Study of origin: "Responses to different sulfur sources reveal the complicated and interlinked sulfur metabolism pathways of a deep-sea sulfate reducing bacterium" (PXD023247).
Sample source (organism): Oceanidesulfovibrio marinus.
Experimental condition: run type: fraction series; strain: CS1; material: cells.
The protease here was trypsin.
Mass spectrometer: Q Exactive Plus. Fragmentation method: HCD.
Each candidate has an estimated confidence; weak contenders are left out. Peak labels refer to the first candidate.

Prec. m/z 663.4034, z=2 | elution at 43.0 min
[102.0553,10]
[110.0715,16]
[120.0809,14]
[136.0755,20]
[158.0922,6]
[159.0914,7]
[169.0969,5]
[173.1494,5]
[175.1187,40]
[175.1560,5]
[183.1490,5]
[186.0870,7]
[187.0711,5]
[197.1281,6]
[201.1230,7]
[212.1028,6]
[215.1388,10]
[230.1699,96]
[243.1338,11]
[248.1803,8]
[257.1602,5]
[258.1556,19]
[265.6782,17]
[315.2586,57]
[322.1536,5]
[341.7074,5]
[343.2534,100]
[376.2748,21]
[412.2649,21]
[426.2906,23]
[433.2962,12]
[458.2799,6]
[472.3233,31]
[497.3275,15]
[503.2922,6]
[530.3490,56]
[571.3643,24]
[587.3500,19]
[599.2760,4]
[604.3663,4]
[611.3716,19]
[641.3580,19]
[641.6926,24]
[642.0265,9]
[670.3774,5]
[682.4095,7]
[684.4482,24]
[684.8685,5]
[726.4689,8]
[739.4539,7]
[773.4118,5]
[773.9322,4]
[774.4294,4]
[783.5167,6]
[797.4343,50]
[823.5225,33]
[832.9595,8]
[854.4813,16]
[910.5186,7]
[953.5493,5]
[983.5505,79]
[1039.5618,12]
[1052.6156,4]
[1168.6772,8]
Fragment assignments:
343.2534  b1
230.1699  tag ion
983.5505  y9
315.2586  a1
175.1187  y1
472.3233  y4
587.3500  y5
854.4813  b6
739.4539  b5
158.0922  y1-NH3
953.5493  b7
257.1602  y2-NH3
773.4118  y7
1052.6156  b8
Proposed sequence: (tmt)-IPLADDVVVR 99%
Chemical formula: C57[13C]4H105N14[15N]O17 | Mass error: +0.4 ppm | Organism: Oceanidesulfovibrio marinus | Order not shown by the fragments: P2-L3, A4-D5